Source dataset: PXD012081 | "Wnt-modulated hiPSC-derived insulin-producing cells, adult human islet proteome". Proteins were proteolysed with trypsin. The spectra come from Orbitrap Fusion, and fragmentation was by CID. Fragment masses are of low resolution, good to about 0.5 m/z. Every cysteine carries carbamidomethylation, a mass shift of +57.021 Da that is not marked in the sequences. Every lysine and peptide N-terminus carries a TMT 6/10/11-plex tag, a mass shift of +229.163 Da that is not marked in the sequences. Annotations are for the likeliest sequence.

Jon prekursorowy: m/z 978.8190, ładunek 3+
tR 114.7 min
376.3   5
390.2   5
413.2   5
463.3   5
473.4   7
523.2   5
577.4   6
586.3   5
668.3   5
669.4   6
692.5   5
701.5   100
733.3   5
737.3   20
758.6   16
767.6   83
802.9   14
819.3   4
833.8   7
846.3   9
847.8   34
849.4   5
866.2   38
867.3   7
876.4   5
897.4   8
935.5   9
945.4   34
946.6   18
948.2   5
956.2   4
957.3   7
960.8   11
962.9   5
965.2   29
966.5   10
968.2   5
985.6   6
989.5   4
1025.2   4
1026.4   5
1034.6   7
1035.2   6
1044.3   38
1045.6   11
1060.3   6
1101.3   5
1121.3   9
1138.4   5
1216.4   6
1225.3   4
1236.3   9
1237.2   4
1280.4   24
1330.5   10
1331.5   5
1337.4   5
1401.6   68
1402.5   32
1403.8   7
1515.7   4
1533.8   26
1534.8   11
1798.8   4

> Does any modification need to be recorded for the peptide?
Yes, it carries oxidation on M4.

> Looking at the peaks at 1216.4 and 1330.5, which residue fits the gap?
Gap: 114.1 | Match: asparagine (N) | Residue mass: 114.0

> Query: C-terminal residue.
Lysine, written K.

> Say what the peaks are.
[(463.3, "y2 +SK"), (737.3, "y4 +CN"), (866.2, "y5 +E"), (965.2, "y6 +V"), (1121.3, "y8 +GV"), (1533.8, "y12"), (767.6, "y12^2"), (802.9, "y13^2 +A"), (586.3, "b3 +CPV"), (733.3, "b4 +M(+15.99)"), (846.3, "b5 +L"), (945.4, "b6 +V"), (1044.3, "b7 +V"), (1216.4, "b9 +GD"), (1330.5, "b10 +N"), (1401.6, "b11 +A"), (701.5, "b11^2"), (935.5, "b16^2"), (985.6, "b17^2 +V"), (1280.4, "b22^2"), (758.6, "y12-18^2 or y12-17^2"), (1236.3, "y9 or b21^2"), (867.3, "y5 M+1"), (1331.5, "b10 M+1"), (1402.5, "b11 M+1"), (1534.8, "y12 M+1")]

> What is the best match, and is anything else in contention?
CPVM(+15.99)LVVGDNAPAEDGVVECNSK - 0.99

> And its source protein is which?
Protein NDRG4 (NDRG4, Q9ULP0), residues 227 to 249.